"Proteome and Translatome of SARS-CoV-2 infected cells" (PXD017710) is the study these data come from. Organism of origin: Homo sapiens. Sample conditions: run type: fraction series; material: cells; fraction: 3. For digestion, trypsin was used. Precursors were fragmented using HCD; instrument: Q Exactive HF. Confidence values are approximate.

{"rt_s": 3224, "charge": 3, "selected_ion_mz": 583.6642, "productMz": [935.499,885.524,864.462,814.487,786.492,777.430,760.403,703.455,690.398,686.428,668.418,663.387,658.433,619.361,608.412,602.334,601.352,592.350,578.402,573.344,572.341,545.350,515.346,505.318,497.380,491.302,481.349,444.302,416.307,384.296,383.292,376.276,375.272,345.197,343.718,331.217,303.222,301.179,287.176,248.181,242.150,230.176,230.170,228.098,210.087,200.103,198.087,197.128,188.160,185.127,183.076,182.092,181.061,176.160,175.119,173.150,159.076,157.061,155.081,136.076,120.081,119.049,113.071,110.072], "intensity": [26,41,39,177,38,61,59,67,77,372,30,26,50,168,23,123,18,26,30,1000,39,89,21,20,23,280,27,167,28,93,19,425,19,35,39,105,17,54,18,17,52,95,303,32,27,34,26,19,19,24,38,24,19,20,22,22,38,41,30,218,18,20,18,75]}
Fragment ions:
159.076,internal AS
200.103,internal QA
230.170,cleaved tag
242.150,internal LQ
301.179,y3-H2O^2
303.222,a1
331.217,b1
376.276,y1
416.307,a2
444.302,b2
491.302,y2
545.350,a3
573.344,b3
601.352,y3-H2O
602.334,y3-NH3
619.361,y3
658.433,a4
668.418,b4-H2O
686.428,b4
690.398,y4
760.403,y5-NH3
777.430,y5
786.492,a5
814.487,b5
864.462,y6
885.524,b6
935.499,y7
Sequence: [TMT6plex]-TLELQASSAQDK[TMT6plex], probability 99%
Formula: C69[13C]8H131N17[15N]2O26
Calculated monoisotopic mass: 1747.9722 Da
Precursor mass error: -0.8 ppm
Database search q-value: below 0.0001
Observed mass: 1747.971 Da
Order taken from the database: none